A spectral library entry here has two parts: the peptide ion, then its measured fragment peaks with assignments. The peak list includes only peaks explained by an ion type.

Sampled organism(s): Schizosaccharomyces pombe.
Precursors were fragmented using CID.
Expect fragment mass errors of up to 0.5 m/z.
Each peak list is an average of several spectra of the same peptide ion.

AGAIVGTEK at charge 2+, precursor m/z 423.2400
147.20 5 <y1>
200.10 11 <b3>
285.10 23 <a4>
313.10 25 <b4>
359.20 14 <y3-H2O or y7++>
377.20 5 <y3>
384.30 8 <a5>
388.20 17 <y8++>
412.20 34 <b5>
413.40 11 <b5 13C>
414.40 52 <prec-H2O++>
416.20 7 <y4-H2O>
434.20 47 <y4>
435.20 4 <y4 13C>
469.30 3 <b6>
515.30 3 <y5-H2O>
533.30 100 <y5>
534.30 9 <y5 13C>
646.30 31 <y6>
647.40 4 <y6 13C>
717.50 20 <y7>
718.50 3 <y7 13C>
774.50 4 <y8>
Probability: 99%

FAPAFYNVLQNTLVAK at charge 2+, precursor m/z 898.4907
317.20 4 <y3>
430.30 3 <y4>
531.40 3 <y5>
534.30 4 <b5>
645.40 10 <y6>
646.50 3 <y6 13C>
697.40 8 <b6>
756.50 4 <y7-NH3>
773.50 13 <y7>
774.50 4 <y7 13C>
780.80 17 <y14-H2O++ or y14-NH3++>
789.60 100 <y14++>
794.40 4 <b7-NH3>
811.50 3 <b7>
886.50 26 <y8>
887.40 9 <y8 13C>
985.70 7 <y9>
1006.50 4 <b9-NH3>
1023.50 7 <b9>
1024.60 4 <b9 13C>
1099.60 16 <y10>
1100.60 6 <y10 13C>
1151.60 7 <b10>
1152.50 4 <b10 13C>
1262.70 16 <y11>
1263.70 7 <y11 13C>
1265.80 3 <b11>
1409.70 7 <y12>
1479.60 7 <b13>
1578.00 5 <y14>
1578.70 18 <b14>
1579.80 9 <b14 13C>
1649.70 6 <b15>
1650.80 4 <b15 13C>
Probability: 99%

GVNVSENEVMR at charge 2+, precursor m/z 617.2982
271.00 12 <b3>
306.20 12 <y2>
342.00 12 <a4>
370.00 26 <b4>
405.20 8 <y3>
440.20 5 <b5-NH3>
457.10 8 <b5>
534.30 7 <y4>
539.20 28 <y9++>
568.20 5 <b6-H2O>
586.20 6 <b6>
648.40 14 <y5>
683.30 2 <b7-NH3>
700.30 3 <b7>
777.40 21 <y6>
811.20 3 <b8-H2O>
812.20 5 <b8-NH3>
829.20 4 <b8>
846.40 5 <y7-H2O>
864.30 100 <y7>
865.40 3 <y7 13C>
963.40 11 <y8>
1077.40 5 <y9>
Probability: 99%

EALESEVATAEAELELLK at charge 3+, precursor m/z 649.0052
373.30 19 <y3>
425.30 33 <b4-H2O>
492.30 33 <b10-H2O++>
502.50 71 <y4>
556.80 18 <b11-H2O++>
559.10 20 <y10++>
601.40 29 <b12++>
615.50 44 <y5>
616.50 20 <y5 13C>
656.90 16 <b13-H2O++>
708.60 22 <y13++>
713.40 23 <b14-H2O++>
722.50 32 <b14++>
744.50 41 <y6>
751.90 86 <y14++>
787.00 43 <b15++>
815.40 35 <y7>
816.50 73 <y15++>
829.50 22 <b8>
843.50 62 <b16++>
899.80 100 <b17++ or y17-H2O++>
930.40 22 <b9>
944.60 36 <y8>
1015.60 19 <y9>
1330.60 15 <b13>
Probability: 99%

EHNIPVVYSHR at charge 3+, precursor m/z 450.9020
175.00 17 <y1>
249.10 11 <b2-H2O>
281.80 23 <y4++>
312.30 5 <y2>
331.30 21 <y5++>
386.20 11 <b7-H2O++>
395.50 6 <b7++>
399.30 31 <y3>
400.20 8 <y3 13C>
429.30 32 <y7++>
444.90 100 <prec-H2O+++>
476.20 28 <b4-H2O>
477.30 9 <b4-H2O 13C>
485.90 5 <y8++>
543.00 23 <y9++>
562.30 79 <y4>
563.30 23 <y4 13C>
661.40 33 <y5>
662.30 12 <y5 13C>
672.30 35 <b6-H2O>
673.40 14 <b6-H2O 13C>
771.40 15 <b7-H2O>
772.30 7 <b7-H2O 13C>
857.50 4 <y7>
Probability: 99%